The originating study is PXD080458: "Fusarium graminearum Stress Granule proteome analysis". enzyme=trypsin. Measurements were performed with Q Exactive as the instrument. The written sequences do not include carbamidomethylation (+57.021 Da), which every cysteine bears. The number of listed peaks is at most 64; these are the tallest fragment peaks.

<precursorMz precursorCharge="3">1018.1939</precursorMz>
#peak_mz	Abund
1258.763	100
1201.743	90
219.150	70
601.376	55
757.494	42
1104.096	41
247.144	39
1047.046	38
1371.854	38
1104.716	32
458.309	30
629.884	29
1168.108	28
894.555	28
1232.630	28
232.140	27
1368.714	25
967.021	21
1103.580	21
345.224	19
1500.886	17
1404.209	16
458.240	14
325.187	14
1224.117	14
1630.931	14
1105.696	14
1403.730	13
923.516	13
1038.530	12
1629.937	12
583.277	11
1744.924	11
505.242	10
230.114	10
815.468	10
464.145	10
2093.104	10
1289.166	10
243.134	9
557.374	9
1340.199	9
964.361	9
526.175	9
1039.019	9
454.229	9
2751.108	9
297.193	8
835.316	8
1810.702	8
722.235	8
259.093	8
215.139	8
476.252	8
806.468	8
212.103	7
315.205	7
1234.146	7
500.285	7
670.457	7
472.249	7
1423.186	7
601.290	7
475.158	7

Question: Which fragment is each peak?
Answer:
232.140: y2
345.224: y3
458.309: y4
557.374: y5
670.457: y6
757.494: y7
894.555: y8
1201.743: y11
601.376: y11(2+)
1258.763: y12
629.884: y12(2+)
1371.854: y13
1500.886: y14
1629.937: y15
815.468: y15(2+)
923.516: y17(2+)
967.021: y18(2+)
1047.046: y19(2+)
1103.580: y20(2+)
1168.108: y21(2+)
1232.630: y22(2+)
1289.166: y23(2+)
1403.730: y26(2+)
247.144: b2
476.252: b5
806.468: y15-18(2+)
1038.530: y19-17(2+)
1224.117: y22-17(2+)
458.240: b5-18
219.150: a2
212.103: internal-AGT-18
215.139: internal-TL
230.114: internal-AGT
243.134: internal-LE
259.093: internal-EE
464.145: internal-CSTD
1630.931: y15+i

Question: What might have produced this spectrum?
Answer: FVAGTLEELCSTDEELGPPLHSLVLLGR
ID confidence: secure
Runners-up: none

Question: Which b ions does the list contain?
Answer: b2 and b5.